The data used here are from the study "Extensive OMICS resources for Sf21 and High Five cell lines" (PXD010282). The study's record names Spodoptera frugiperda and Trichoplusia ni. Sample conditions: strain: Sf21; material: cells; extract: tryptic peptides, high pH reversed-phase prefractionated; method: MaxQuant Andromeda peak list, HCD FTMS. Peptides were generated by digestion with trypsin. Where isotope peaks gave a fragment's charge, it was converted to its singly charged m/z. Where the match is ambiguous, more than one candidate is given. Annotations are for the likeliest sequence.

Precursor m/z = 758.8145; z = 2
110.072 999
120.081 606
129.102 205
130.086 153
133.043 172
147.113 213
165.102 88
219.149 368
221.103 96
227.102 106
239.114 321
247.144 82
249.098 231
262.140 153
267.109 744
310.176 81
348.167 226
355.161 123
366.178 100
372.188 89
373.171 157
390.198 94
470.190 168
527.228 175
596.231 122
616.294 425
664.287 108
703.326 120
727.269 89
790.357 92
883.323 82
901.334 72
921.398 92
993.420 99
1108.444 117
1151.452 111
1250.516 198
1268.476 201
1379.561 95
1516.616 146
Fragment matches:
- 147.11: y1 +K
- 262.14: y2 +D
- 390.20: y3 +Q
- 616.29: y5 +PE
- 703.33: y6 +S
- 790.36: y7 +S
- 921.40: y8 +M
- 1151.45: y10 +DD
- 1250.52: y11 +V
- 1379.56: y12 +E
- 267.11: b2 +HE
- 366.18: b3 +V
- 596.23: b5 +DD
- 727.27: b6 +M
- 901.33: b8 +SS
- 129.10: y1-H2O
- 130.09: y1-NH3
- 372.19: y3-H2O
- 373.17: y3-NH3
- 249.10: b2-H2O
- 348.17: b3-H2O
- 883.32: b8-H2O
- 239.11: a2
- 1516.62: prec
- 227.10: internal PE
- 355.16: internal PEQ
- 470.19: internal PEQD
- 110.07: immonium H
Best candidate: HEVDDMSSPEQDK
Probability: 99%
PTMs: none
Elemental formula: C60H93N17O27S
Precursor error: -0.2 ppm
Intensity explained: 72%
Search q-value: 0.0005
Residues whose order the peaks leave open: P9-E10